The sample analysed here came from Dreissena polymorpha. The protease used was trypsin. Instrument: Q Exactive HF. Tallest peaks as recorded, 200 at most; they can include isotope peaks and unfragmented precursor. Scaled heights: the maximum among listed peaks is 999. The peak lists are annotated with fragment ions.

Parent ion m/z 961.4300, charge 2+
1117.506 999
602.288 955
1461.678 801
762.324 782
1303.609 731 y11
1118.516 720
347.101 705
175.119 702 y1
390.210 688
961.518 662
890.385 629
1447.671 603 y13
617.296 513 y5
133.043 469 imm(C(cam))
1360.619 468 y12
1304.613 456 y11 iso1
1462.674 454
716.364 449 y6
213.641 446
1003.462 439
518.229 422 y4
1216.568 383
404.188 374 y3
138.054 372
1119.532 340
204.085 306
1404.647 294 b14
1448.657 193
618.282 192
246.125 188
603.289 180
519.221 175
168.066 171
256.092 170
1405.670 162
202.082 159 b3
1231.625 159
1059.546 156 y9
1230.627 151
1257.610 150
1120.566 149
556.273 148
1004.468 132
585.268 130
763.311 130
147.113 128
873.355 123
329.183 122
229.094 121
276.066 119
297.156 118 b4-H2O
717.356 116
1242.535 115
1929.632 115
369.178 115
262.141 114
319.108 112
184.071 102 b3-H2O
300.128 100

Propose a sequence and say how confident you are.
GGSLC[Carbamidomethyl]SGN[Deamidated]ETELVVNNDR
Assignment confidence: good
Apparently also in the isolation window: ADC[Carbamidomethyl]LGTSVNLQC[Carbamidomethyl]PDSQR, 2+, precursor 960.93. Ions: b3 = 347.101, y3 = 390.210, y5 = 602.288, y8 = 1003.462, y9 = 1117.506, y10 = 1216.568, y13 = 1461.678